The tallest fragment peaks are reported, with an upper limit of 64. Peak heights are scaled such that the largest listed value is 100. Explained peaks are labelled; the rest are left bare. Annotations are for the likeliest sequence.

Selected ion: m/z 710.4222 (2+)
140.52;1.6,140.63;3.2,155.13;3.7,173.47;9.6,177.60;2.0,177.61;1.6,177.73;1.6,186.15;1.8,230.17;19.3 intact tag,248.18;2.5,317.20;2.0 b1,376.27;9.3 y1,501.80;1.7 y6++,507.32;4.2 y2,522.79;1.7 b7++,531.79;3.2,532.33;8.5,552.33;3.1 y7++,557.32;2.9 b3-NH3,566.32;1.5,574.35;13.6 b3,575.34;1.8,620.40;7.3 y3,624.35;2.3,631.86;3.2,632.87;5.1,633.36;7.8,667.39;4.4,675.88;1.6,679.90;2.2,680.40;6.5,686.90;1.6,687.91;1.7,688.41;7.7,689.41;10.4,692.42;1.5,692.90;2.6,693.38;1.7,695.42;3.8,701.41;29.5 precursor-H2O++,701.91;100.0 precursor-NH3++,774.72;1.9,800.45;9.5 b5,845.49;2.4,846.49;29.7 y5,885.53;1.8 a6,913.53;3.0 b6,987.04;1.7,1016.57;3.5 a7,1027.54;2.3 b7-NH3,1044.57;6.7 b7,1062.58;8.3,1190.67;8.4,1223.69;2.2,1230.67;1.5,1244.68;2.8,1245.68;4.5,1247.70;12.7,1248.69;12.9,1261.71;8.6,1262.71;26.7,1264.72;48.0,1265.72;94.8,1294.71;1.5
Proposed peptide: (+229.16)-STRPEIMK(+229.16)
Estimated confidence: 0.99
Elemental formula: C56[13C]8H112N14[15N]2O17S | Calculated monoisotopic mass: 1418.8321 Da | Intensity explained: 42% | Backbone bonds with an ion: 6 of 7 | Protein's organism: Chaetomium thermophilum | Observed mass: 1418.830 Da

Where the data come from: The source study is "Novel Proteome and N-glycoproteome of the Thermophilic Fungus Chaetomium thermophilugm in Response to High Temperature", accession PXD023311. The sample was obtained from Thermochaetoides thermophila. Sample conditions: strain: CGMCC 3.17990; material: mycelium; medium: CCM medium; time: 3 days growth; temperature: 30, 50 and 55 °C mixed in one TMT set; fraction: 12. Proteins were subjected to digestion with trypsin. Data were collected with HCD fragmentation on Q Exactive Plus.